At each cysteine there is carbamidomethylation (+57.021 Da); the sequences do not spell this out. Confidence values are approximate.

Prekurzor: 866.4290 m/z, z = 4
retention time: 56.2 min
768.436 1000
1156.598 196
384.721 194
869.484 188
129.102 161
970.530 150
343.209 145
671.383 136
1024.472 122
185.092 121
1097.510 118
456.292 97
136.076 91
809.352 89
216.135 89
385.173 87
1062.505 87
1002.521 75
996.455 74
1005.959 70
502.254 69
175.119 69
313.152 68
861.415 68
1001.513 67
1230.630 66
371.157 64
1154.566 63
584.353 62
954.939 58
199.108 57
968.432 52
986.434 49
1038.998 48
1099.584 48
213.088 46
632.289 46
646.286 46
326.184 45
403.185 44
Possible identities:
1) SKPEGSFQYPASYHSNQTLALGETTPSQLPAR (90%)
Modifications: none
Elemental formula: C152H232N42O51
Backbone bonds with an ion: 15 of 31
From protein: Catenin delta-2 (CTNND2, Q9UQB3)
Protein positions: 160-191
Order not fixed by the main ion series: S1-K2, P3-Q8, P10-Q17, T18-A20, P30-A31
Peak annotations: 175.119 = y1 +R, 343.209 = y3 +PA, 456.292 = y4 +L, 584.353 = y5 +Q, 671.383 = y6 +S, 768.436 = y7 +P, 384.721 = y7++, 869.484 = y8 +T, 970.530 = y9 +T, 1099.584 = y10 +E, 1156.598 = y11 +G, 216.135 = b2 +SK, 861.415 = b8, 1024.472 = b9 +Y, 954.939 = b17++, 1097.510 = b20++ +TLA, 326.184 = y3-NH3, 1002.521 = y19-NH3++, 199.108 = b2-NH3, 996.455 = b18-H2O++, 185.092 = int PS, 313.152 = int PSQ, 371.157 = int PEGS, 646.286 = int PEGSFQ, 136.076 = immonium Y

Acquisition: Organism(s): Homo sapiens. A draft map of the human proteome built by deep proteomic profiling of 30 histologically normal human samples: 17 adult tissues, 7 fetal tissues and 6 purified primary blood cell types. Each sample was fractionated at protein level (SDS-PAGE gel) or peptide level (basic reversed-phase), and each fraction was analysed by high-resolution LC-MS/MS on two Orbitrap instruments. Conditions of this sample: clinical group: histologically normal; time: adult; material: frontal cortex; extract: basic reversed-phase peptide fractionation; method: basic reversed-phase fractionation, LTQ Orbitrap Elite; fraction: 10. Frag. method: HCD.